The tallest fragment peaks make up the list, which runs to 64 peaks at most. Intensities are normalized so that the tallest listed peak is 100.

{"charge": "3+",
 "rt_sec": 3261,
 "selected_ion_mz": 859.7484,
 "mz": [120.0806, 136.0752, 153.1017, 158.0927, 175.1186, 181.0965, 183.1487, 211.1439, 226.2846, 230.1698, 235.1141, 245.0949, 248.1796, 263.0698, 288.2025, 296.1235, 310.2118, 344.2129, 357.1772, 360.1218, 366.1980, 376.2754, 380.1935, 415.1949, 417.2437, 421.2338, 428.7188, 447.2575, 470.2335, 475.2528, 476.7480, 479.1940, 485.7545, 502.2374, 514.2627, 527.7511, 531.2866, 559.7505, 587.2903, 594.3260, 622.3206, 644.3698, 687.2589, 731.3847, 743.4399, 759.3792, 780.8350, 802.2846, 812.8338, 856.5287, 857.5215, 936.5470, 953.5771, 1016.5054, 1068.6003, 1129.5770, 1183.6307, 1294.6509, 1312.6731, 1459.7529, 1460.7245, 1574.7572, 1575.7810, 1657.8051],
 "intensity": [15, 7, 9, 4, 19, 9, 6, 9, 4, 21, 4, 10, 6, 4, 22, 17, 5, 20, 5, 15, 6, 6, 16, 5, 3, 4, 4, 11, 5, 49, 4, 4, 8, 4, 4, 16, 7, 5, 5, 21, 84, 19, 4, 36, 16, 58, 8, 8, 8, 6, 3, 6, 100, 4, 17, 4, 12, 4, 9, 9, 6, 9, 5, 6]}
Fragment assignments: imm(F) 120.0806; y1-NH3 158.0927; y1 175.1186; internal PL-CO 183.1487; internal PL 211.1439; cleaved tag 230.1698; internal PM(+15.99) 245.0949; internal M(+15.99)D 263.0698; y2 288.2025; internal PLV 310.2118; b1 344.2129; internal LNE 357.1772; internal PM(+15.99)D 360.1218; b4(2+) 380.1935; y3 417.2437; b5(2+) 428.7188; a2 447.2575; b2 475.2528; b6(2+) 502.2374; y4-NH3 514.2627; y4 531.2866; b7(2+) 559.7505; a3 594.3260; b3 622.3206; y5 644.3698; a4 731.3847; y6 743.4399; b4 759.3792; b11(2+) 812.8338; y7 856.5287; y8-NH3 936.5470; y8 953.5771; y9 1068.6003; y10 1183.6307; y11-H2O 1294.6509; y11 1312.6731; y12 1459.7529; y13 1574.7572; y14-CH4SO 1657.8051
Proposed sequence: (+229.16)-NMFHPM(+15.99)DFEDDPLVLNEIR (confident)
Formula: C111[13C]4H174N27[15N]O35S2
Theoretical neutral mass: 2576.2242 Da
Error: -0.3 ppm
Intensity explained: 81%
Cleavages seen: 18 of 18
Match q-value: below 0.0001
From protein: 17S U2 SnRNP complex component HTATSF1 (HTATSF1, O43719)
Residues: 270-288
Protein's organism: Homo sapiens
Order taken from the database: none

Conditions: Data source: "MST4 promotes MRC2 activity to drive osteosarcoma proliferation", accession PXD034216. Sample: Homo sapiens. Recorded for this sample: strain: SaOS-2; material: osteosarcoma cells; tmt mix: MST4 overexpression and empty vector control, three replicates each. The digest was prepared with trypsin. The fragmentation method was HCD, and the measurements were made on Orbitrap Fusion.